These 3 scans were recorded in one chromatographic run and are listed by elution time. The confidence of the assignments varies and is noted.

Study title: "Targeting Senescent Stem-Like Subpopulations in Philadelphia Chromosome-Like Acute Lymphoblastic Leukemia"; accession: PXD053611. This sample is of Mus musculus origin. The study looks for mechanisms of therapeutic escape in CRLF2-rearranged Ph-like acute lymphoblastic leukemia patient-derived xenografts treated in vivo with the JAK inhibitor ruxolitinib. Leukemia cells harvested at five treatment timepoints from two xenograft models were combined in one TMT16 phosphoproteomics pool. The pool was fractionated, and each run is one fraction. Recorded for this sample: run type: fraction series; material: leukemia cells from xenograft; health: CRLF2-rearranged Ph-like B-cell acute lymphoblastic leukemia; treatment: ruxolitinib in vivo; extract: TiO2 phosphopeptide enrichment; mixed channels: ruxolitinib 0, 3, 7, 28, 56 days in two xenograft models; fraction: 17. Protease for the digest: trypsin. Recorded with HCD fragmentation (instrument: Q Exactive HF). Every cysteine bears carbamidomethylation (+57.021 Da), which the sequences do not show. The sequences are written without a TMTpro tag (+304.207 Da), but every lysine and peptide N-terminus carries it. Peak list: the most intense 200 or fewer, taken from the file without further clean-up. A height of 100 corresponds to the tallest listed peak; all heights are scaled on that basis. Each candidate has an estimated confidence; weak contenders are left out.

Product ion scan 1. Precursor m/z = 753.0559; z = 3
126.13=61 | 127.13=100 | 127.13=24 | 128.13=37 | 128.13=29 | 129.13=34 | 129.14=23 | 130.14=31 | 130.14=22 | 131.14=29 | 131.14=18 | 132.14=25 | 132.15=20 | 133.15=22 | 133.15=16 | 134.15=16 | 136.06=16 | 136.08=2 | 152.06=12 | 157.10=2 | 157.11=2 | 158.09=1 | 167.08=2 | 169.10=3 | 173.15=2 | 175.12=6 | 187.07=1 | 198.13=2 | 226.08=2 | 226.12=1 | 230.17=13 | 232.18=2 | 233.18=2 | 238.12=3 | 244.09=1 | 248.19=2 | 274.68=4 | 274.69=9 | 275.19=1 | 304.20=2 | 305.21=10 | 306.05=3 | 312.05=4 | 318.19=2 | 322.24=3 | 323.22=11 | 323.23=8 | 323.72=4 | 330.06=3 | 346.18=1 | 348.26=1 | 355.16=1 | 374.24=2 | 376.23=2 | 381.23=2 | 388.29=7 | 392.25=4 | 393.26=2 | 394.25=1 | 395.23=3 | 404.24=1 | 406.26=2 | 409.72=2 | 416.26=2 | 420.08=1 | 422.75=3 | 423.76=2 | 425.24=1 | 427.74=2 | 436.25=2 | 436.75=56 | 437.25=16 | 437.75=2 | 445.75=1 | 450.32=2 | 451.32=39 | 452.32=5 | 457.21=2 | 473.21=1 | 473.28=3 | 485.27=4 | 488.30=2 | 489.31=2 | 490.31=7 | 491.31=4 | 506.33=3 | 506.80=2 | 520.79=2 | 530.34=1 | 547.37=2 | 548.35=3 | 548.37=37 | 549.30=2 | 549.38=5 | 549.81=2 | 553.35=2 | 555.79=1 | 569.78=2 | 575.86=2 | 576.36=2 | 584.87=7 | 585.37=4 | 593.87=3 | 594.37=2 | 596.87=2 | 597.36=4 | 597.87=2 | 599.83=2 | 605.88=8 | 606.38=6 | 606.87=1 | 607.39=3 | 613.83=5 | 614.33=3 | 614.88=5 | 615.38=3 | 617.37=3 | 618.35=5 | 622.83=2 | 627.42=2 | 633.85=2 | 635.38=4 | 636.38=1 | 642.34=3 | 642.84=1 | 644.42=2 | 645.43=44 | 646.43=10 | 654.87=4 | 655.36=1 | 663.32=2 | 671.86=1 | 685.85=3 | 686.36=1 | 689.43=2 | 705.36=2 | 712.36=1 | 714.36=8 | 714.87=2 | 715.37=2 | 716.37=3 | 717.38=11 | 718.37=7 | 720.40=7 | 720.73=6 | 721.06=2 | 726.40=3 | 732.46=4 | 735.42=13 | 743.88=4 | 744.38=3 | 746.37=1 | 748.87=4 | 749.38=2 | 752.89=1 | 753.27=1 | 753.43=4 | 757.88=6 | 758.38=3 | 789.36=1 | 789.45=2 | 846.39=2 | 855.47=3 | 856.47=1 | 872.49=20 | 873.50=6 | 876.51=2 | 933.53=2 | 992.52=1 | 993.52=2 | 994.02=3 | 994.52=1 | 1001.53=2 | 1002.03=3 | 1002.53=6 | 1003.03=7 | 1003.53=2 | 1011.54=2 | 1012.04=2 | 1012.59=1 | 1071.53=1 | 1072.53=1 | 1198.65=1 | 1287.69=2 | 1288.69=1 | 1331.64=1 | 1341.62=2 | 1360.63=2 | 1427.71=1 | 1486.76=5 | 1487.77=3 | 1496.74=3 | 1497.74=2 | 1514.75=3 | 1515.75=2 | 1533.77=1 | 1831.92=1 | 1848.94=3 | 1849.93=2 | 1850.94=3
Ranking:
  SRSPGT[Phospho]PAGEGSGSPPK | almost certain
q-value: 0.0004
Ions assigned: 451.32 -> y1; 548.37 -> y2; 274.69 -> y2++; 645.43 -> y3; 323.22 -> y3++; 732.46 -> y4; 876.51 -> y6; 933.53 -> y7; 1287.69 -> y11; 392.25 -> b1; 548.35 -> b2; 274.68 -> b2++; 635.38 -> b3; 318.19 -> b3++; 789.45 -> b5; 395.23 -> b5++; 569.78 -> b8++; 627.42 -> y3-H2O; 530.34 -> b2-H2O; 617.37 -> b3-H2O; 618.35 -> b3-NH3; 872.49 -> b6-H3PO4; 436.75 -> b6-H3PO4++; 485.27 -> b7-H3PO4++; 520.79 -> b8-H3PO4++; 549.30 -> b9-H3PO4++; 613.83 -> b10-H3PO4++; 642.34 -> b11-H3PO4++; 685.85 -> b12-H3PO4++; 1427.71 -> b13-H3PO4; 714.36 -> b13-H3PO4++; 1514.75 -> b14-H3PO4; 757.88 -> b14-H3PO4++; 846.39 -> b15-H2O++; 720.40 -> parent-H3PO4+++; 169.10 -> int PA; 187.07 -> int GE; 226.08 -> int GEG-H2O; 226.12 -> int PAG; 244.09 -> int GEG; 355.16 -> int PAGE; 305.21 -> cleaved tag; 126.13 -> tag reporter; 127.13 -> tag reporter; 127.13 -> tag reporter; 128.13 -> tag reporter; 128.13 -> tag reporter; 129.13 -> tag reporter; 129.14 -> tag reporter; 130.14 -> tag reporter; 130.14 -> tag reporter; 131.14 -> tag reporter; 131.14 -> tag reporter; 132.14 -> tag reporter; 132.15 -> tag reporter; 133.15 -> tag reporter; 133.15 -> tag reporter; 134.15 -> tag reporter; 275.19 -> y2++ isotope; 323.72 -> y3++ isotope; 437.25 -> b6-H3PO4++ isotope; 437.75 -> b6-H3PO4++ 2nd isotope; 452.32 -> y1 isotope; 549.38 -> y2 isotope; 614.33 -> b10-H3PO4++ isotope; 636.38 -> b3 isotope; 642.84 -> b11-H3PO4++ isotope; 646.43 -> y3 isotope; 686.36 -> b12-H3PO4++ isotope; 714.87 -> b13-H3PO4++ isotope; 715.37 -> b13-H3PO4++ 2nd isotope; 720.73 -> parent-H3PO4+++ isotope; 721.06 -> parent-H3PO4+++ 2nd isotope; 758.38 -> b14-H3PO4++ isotope; 873.50 -> b6-H3PO4 isotope; 1288.69 -> y11 isotope; 1515.75 -> b14-H3PO4 isotope

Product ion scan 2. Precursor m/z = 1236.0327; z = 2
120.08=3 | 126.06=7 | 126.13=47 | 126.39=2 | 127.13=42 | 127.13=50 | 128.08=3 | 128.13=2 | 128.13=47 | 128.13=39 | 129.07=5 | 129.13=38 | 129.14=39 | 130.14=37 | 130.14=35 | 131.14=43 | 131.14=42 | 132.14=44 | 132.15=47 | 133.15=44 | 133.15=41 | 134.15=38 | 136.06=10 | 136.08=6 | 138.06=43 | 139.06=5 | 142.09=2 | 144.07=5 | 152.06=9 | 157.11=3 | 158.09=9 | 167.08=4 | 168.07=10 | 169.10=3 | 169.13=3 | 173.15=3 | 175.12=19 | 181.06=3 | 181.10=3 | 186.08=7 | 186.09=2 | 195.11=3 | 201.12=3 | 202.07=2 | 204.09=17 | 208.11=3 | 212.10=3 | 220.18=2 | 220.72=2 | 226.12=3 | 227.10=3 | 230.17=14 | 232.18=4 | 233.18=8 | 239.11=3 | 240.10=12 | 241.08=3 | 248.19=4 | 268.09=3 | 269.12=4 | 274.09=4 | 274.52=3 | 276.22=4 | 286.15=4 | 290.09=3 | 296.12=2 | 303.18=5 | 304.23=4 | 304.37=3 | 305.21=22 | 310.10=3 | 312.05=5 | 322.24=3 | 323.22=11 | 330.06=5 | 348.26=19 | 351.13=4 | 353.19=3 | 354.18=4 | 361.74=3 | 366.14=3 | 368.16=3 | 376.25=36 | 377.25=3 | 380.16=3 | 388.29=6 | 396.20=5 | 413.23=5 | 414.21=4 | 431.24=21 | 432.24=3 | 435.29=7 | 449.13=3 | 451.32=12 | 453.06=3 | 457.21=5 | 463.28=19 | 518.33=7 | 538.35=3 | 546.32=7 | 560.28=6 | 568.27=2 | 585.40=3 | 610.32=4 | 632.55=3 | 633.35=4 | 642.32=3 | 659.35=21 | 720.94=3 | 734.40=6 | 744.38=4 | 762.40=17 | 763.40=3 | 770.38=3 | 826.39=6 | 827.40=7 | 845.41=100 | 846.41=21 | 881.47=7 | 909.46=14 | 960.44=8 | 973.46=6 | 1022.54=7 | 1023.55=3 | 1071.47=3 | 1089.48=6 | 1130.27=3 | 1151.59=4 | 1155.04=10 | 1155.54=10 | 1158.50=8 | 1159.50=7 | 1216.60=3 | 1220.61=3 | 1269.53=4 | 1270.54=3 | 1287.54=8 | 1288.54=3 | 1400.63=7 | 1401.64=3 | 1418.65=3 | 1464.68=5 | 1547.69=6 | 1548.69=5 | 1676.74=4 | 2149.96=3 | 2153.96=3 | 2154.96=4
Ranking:
  ASM[Oxidation]SEFLES[Phospho]EDGEVEQQR | almost certain
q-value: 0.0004
Ions assigned: 175.12 -> y1; 303.18 -> y2; 431.24 -> y3; 560.28 -> y4; 659.35 -> y5; 845.41 -> y7; 960.44 -> y8; 1089.48 -> y9; 376.25 -> b1; 463.28 -> b2; 610.32 -> b3; 826.39 -> b5; 973.46 -> b6; 157.11 -> y1-H2O; 158.09 -> y1-NH3; 286.15 -> y2-NH3; 413.23 -> y3-H2O; 414.21 -> y3-NH3; 642.32 -> y5-NH3; 770.38 -> y6-H2O; 827.40 -> y7-H2O; 1071.47 -> y9-H2O; 1158.50 -> y10-H3PO4; 1287.54 -> y11-H3PO4; 1400.63 -> y12-H3PO4; 1547.69 -> y13-H3PO4; 1676.74 -> y14-H3PO4; 546.32 -> b3-CH4SO; 633.35 -> b4-CH4SO; 762.40 -> b5-CH4SO; 909.46 -> b6-CH4SO; 1022.54 -> b7-CH4SO; 1151.59 -> b8-CH4SO; 348.26 -> a1; 435.29 -> a2; 120.08 -> immonium F; 305.21 -> cleaved tag; 126.13 -> tag reporter; 127.13 -> tag reporter; 127.13 -> tag reporter; 128.13 -> tag reporter; 128.13 -> tag reporter; 128.13 -> tag reporter; 129.13 -> tag reporter; 129.14 -> tag reporter; 130.14 -> tag reporter; 130.14 -> tag reporter; 131.14 -> tag reporter; 131.14 -> tag reporter; 132.14 -> tag reporter; 132.15 -> tag reporter; 133.15 -> tag reporter; 133.15 -> tag reporter; 134.15 -> tag reporter; 377.25 -> b1 isotope; 432.24 -> y3 isotope; 763.40 -> b5-CH4SO isotope; 846.41 -> y7 isotope; 1023.55 -> b7-CH4SO isotope; 1159.50 -> y10-H3PO4 isotope; 1288.54 -> y11-H3PO4 isotope; 1401.64 -> y12-H3PO4 isotope; 1548.69 -> y13-H3PO4 isotope

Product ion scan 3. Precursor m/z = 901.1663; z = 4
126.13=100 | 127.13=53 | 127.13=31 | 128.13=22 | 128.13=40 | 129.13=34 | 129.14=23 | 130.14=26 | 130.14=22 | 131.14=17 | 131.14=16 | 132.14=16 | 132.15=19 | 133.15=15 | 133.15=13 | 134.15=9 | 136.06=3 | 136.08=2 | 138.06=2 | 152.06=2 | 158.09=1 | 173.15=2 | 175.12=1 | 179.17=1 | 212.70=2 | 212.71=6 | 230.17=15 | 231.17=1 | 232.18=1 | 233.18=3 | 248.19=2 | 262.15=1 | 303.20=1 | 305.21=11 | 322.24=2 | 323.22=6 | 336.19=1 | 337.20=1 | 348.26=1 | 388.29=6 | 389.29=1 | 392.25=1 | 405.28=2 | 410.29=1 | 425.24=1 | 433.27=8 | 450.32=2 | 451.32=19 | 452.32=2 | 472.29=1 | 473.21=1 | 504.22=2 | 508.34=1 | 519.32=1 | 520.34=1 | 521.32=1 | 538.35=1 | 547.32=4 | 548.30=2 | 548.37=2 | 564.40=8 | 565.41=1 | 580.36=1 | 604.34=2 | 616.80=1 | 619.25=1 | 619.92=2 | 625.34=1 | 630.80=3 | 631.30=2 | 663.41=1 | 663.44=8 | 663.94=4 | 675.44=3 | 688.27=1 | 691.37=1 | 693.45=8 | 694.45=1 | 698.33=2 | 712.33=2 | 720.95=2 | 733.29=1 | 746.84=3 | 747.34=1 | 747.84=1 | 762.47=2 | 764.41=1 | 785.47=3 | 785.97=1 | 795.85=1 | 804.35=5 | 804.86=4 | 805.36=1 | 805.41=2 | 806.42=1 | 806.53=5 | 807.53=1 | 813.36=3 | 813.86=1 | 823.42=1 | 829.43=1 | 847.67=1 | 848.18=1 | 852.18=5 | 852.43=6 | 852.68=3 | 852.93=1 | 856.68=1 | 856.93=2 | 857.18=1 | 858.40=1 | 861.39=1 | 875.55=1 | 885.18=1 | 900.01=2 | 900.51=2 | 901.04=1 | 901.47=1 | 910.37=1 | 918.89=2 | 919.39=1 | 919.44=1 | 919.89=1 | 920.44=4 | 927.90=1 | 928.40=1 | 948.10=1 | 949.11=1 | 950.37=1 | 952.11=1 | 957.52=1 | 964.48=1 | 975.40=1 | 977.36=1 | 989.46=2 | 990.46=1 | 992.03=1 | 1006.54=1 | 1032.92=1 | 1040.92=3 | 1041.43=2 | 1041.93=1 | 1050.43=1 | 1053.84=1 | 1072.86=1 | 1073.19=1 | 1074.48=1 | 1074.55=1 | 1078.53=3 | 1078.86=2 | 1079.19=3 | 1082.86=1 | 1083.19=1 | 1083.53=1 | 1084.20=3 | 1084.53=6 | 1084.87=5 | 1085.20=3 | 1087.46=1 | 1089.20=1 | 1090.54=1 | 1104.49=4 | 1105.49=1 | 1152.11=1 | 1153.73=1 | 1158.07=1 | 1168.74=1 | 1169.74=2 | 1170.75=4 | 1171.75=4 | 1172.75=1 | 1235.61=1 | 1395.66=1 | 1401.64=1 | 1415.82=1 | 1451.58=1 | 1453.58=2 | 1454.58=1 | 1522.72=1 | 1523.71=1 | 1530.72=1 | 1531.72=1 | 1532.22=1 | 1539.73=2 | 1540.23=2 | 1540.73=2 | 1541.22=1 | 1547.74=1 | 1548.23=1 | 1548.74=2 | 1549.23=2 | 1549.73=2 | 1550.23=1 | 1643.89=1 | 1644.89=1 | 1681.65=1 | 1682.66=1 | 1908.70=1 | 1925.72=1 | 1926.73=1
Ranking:
  QNGSNDS[Phospho]DRYS[Phospho]DNDEDSKIELK | more likely than not
  QNGSNDS[Phospho]DRYSDNDEDS[Phospho]KIELK | less likely
  QNGSNDS[Phospho]DRY[Phospho]SDNDEDSKIELK | less likely
The site of the modification is ambiguous.
Ions assigned (best match): 451.32 -> y1; 564.40 -> y2; 693.45 -> y3; 806.53 -> y4; 619.92 -> y5++; 663.44 -> y6++; 720.95 -> y7++; 785.47 -> y8++; 957.52 -> y11++; 433.27 -> b1; 547.32 -> b2; 604.34 -> b3; 691.37 -> b4; 805.41 -> b5; 920.44 -> b6; 675.44 -> y3-H2O; 992.03 -> y12-H3PO4++; 989.46 -> b7-H3PO4; 1104.49 -> b8-H3PO4; 630.80 -> b9-H3PO4++; 712.33 -> b10-H3PO4++; 405.28 -> a1; 519.32 -> a2; 762.47 -> int SKIE; 764.41 -> int EDSK; 136.08 -> immonium Y; 305.21 -> cleaved tag; 126.13 -> tag reporter; 127.13 -> tag reporter; 127.13 -> tag reporter; 128.13 -> tag reporter; 128.13 -> tag reporter; 129.13 -> tag reporter; 129.14 -> tag reporter; 130.14 -> tag reporter; 130.14 -> tag reporter; 131.14 -> tag reporter; 131.14 -> tag reporter; 132.14 -> tag reporter; 132.15 -> tag reporter; 133.15 -> tag reporter; 133.15 -> tag reporter; 134.15 -> tag reporter; 452.32 -> y1 isotope; 565.41 -> y2 isotope; 631.30 -> b9-H3PO4++ isotope; 663.94 -> y6++ isotope; 694.45 -> y3 isotope; 785.97 -> y8++ isotope; 806.42 -> b5 isotope; 807.53 -> y4 isotope; 990.46 -> b7-H3PO4 isotope; 1105.49 -> b8-H3PO4 isotope